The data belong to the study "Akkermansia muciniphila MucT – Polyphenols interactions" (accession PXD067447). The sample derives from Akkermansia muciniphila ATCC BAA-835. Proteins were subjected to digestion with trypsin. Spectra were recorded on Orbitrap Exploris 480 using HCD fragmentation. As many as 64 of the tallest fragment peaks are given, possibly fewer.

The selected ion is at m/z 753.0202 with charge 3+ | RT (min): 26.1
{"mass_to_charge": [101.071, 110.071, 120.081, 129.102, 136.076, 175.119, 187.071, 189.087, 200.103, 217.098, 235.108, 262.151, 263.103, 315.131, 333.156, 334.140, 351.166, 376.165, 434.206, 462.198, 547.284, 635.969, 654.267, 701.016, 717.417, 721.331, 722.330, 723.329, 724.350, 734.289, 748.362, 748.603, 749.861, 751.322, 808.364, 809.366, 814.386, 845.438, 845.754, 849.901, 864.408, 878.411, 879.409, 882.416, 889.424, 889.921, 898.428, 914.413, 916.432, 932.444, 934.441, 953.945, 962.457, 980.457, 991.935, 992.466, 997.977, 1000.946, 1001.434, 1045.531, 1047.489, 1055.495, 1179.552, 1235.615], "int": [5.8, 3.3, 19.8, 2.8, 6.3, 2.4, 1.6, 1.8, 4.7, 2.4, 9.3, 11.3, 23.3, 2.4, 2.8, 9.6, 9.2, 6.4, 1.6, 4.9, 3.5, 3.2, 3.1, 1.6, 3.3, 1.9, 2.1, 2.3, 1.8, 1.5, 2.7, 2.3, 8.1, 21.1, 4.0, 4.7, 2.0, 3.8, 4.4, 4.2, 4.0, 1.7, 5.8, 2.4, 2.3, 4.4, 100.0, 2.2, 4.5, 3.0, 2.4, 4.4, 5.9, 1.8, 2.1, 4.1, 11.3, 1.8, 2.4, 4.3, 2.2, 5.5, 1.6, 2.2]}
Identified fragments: y1+ 175.119, y5+ 654.267, y6+ 751.322, y6++ 376.165, y7+ 864.408, y10+ 1179.552, y12++ 749.861, y13++ 814.386, y14++ 849.901, y15++ 898.428, y16++ 962.457, y17++ 997.977, y18++ 1055.495, b2+ 263.103, b3+ 334.140, b4+ 462.198, b16++ 889.424, y6-NH3+ 734.289, y15-NH3++ 889.921, y16-NH3++ 953.945, a2+ 235.108, a4+ 434.206, int(DA) 187.071, int(AQ) 200.103, int(DAQ) 315.131, Imm-Q 101.071, Imm-F 120.081, Imm-Y 136.076
Proposed sequence: FDAQPAEYRESVLPSSC(pam)MR, probability 70%
Measured neutral mass: 2256.039 Da